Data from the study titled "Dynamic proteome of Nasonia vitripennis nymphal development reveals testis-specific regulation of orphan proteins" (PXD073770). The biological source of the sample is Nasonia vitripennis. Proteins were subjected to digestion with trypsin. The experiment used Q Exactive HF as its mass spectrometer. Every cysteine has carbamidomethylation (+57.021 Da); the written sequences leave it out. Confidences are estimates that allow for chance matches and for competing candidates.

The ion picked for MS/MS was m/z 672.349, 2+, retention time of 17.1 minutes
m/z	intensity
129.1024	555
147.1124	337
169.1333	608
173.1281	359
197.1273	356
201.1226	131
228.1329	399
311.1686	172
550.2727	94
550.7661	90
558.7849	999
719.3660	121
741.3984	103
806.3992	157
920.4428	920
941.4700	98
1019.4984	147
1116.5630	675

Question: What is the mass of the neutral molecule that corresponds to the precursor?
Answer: 1342.683 Da, the result of (m/z minus 1.00728) times 2.

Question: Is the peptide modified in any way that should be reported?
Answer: Modifications to report: none.

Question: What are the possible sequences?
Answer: INPVNSSQSQAAK, probability 99%

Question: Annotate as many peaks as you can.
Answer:
129.10 → y1-H2O
147.11 → y1
169.13 → internal PV-CO
197.13 → internal PV
201.12 → y2-NH3
228.13 → b2
311.17 → internal NPV
550.27 → y11-NH3 2+
558.78 → y11 2+
719.37 → y7
806.40 → y8
920.44 → y9
1116.56 → y11